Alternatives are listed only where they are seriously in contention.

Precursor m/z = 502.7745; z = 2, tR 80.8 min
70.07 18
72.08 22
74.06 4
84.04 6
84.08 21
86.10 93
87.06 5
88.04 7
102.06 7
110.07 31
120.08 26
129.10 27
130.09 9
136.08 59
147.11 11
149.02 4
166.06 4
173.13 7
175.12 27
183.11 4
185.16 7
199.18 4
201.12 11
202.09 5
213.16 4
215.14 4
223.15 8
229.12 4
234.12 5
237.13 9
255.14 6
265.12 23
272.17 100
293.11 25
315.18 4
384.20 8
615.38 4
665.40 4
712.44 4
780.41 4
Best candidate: YEIVLDPR (good)
Modifications: none
Monoisotopic mass: 1003.5338 Da
Precursor error: +0.6 ppm
Bonds covered: 3 of 7
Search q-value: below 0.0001
Protein match: non-specific serine/threonine protein kinase (G4VR11)
Residues: 259-266
Protein's organism: Schistosoma mansoni
Stretches of unproven order: Y1-E2, I3-D6
Peak annotations: imm P = 70.07, imm V = 72.08, imm E-H2O = 84.04, imm L/I = 86.10, imm D = 88.04, imm E = 102.06, imm Y = 136.08, y1 = 175.12, int IV-CO = 185.16, int LD-CO = 201.12, int IV = 213.16, int LD = 229.12, y2-NH3 = 255.14, a2 = 265.12, y2 = 272.17, b2 = 293.11, y6 = 712.44

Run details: The biological material was derived from Schistosoma mansoni. Sample conditions: material: male head; time: adult, 45 days after mouse infection; sex: male. Protease used: trypsin.